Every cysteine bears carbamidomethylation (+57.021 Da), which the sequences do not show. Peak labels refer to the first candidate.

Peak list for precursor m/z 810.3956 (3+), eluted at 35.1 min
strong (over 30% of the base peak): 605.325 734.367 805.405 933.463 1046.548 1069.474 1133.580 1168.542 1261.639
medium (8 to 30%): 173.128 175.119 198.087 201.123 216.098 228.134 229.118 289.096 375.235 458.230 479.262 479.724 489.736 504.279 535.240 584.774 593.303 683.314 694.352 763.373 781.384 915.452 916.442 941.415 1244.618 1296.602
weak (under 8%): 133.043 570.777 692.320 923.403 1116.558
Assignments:
805.405 y7
933.463 y8
1133.580 y10
1069.474 b9
734.367 y6
605.325 y5
1261.639 y11
1168.542 b10
1046.548 y9
535.240 b9++
375.235 y3
916.442 y8-NH3
781.384 b7
175.119 y1
941.415 b8
915.452 y8-H2O
694.352 b6
1244.618 y11-NH3
198.087 internal NT-H2O
201.123 a2
504.279 y4
593.303 b5
229.118 b2
479.262 b4
584.774 b10++
458.230 y8-H2O++
763.373 b7-H2O
228.134 internal QV
289.096 internal CQ
683.314 b12-H2O++
216.098 internal NT
1296.602 b11
692.320 b12++
1116.558 y10-NH3
923.403 b8-H2O
133.043 imm. C(cam)
Top candidate: VELHNTSCQVQSLQAETESLR, probability 99%
Modifications: only the fixed ones
Precursor mass error: -0.1 ppm
Source protein: Phakinin (BFSP2, Q13515)
Protein positions: 319-339
Observed mass: 2428.165 Da
Order taken from the database: V1-E2, L3-H4, S19-L20

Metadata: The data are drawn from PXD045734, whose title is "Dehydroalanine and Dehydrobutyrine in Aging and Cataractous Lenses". Sample from Homo sapiens. Sample details: material: lens fiber cells; extract: urea-insoluble fraction. Enzymatic digestion was performed using trypsin. Fragmentation was carried out by HCD, with Q Exactive as the instrument.